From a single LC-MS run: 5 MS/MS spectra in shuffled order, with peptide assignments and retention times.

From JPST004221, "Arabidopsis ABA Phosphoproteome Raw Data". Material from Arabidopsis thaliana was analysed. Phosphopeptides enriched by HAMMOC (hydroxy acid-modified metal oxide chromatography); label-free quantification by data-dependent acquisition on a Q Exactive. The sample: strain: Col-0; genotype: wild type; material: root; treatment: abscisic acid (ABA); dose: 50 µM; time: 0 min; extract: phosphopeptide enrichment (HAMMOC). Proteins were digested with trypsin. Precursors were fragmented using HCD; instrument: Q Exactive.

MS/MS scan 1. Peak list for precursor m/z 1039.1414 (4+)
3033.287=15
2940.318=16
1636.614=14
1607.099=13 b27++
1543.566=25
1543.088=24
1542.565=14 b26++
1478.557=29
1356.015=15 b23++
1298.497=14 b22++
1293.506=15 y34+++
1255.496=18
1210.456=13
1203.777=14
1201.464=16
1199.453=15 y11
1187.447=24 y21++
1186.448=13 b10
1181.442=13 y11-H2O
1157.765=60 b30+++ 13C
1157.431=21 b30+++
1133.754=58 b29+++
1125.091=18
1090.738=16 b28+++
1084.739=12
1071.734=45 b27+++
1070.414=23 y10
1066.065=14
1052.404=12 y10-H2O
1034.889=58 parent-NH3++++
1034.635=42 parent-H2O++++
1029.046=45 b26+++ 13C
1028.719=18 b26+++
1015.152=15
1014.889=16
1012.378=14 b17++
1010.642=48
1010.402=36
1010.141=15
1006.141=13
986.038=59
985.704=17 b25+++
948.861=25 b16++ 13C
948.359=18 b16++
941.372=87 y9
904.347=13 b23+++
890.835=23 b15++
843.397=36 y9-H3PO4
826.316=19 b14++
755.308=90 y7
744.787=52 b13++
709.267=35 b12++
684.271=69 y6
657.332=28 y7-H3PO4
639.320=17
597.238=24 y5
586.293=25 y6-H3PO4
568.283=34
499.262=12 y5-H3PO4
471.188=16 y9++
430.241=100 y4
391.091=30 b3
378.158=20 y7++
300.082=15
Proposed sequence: DC(cam)DYGTHLHSC(cam)AAYEDQGKEEEDEDEEGEASS(ph)PASR (98%)
Recorded at 47.6 min

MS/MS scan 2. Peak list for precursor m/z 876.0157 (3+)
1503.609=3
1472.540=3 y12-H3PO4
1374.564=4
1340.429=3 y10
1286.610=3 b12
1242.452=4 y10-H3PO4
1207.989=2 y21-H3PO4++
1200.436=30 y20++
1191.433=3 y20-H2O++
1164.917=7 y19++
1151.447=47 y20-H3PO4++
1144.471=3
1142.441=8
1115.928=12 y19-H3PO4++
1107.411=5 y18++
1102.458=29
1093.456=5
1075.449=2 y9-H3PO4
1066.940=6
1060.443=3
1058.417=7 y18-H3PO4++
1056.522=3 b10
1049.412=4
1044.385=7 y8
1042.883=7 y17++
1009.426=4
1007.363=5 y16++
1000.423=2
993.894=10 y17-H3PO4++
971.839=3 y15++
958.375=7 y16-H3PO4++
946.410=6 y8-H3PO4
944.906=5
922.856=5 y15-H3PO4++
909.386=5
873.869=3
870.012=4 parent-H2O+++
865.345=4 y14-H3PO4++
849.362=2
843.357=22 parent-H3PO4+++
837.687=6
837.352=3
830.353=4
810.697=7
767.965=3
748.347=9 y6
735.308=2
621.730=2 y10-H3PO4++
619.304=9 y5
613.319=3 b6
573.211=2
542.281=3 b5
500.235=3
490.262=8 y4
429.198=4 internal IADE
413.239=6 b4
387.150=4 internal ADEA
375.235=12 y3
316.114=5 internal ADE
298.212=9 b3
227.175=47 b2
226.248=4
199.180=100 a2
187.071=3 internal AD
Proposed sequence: LIADEAADKETES(ph)ES(ph)EEEDSLR (99%)
Recorded at 60.5 min

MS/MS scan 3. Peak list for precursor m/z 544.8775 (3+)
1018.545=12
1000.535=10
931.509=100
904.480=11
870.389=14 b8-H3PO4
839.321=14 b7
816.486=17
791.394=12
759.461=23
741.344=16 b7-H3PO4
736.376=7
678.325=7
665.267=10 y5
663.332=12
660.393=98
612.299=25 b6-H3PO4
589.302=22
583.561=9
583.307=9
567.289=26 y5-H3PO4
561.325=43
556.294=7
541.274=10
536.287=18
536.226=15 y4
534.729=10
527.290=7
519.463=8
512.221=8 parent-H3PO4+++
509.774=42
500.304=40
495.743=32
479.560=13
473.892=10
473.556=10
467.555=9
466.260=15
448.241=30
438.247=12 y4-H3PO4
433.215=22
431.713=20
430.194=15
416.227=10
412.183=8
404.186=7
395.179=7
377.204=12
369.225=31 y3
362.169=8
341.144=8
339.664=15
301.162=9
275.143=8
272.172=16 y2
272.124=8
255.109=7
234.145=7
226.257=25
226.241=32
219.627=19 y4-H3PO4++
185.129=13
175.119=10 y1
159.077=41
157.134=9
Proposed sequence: KGIES(ph)DEEES(ph)PPR (99%)
Recorded at 33.3 min

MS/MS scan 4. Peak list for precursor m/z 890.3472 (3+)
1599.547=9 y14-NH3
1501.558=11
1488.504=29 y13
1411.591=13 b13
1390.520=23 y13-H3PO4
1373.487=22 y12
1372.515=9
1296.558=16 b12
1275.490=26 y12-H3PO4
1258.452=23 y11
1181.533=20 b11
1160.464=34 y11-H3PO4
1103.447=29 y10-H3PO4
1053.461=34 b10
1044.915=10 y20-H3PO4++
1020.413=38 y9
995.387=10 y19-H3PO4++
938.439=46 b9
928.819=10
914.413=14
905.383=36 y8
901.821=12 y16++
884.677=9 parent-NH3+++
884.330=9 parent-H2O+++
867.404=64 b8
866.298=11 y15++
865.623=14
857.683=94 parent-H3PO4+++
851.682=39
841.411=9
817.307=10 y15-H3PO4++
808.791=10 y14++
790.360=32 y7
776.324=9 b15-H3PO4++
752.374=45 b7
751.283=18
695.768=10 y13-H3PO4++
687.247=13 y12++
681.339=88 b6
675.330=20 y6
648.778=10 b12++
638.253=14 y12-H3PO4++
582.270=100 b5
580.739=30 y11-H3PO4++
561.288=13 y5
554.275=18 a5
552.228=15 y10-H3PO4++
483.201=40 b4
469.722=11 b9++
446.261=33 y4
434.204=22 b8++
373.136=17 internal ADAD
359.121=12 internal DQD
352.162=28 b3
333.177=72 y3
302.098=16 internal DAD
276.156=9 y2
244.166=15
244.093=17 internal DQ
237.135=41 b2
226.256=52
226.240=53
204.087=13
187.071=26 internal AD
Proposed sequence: VHDMVVADADQDDGT(ph)DDDNDLGEK (99%)
Recorded at 57.0 min

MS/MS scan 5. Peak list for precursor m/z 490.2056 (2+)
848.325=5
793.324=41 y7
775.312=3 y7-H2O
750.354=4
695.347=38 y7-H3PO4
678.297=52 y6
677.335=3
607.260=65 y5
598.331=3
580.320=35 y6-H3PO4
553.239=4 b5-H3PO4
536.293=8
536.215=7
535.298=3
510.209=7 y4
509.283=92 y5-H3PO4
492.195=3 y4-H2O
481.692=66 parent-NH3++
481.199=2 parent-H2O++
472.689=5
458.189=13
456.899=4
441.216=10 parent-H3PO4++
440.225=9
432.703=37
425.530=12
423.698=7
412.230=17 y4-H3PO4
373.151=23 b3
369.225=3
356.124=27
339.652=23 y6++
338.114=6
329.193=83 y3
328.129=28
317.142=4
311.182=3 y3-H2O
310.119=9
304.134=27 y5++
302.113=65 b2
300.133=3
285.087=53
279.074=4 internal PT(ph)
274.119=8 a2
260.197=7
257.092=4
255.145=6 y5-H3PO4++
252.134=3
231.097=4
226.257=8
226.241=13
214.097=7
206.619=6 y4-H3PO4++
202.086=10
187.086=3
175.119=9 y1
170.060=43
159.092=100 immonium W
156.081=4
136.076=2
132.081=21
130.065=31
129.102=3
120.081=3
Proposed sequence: WDAPT(ph)PGR (99%)
Recorded at 38.6 min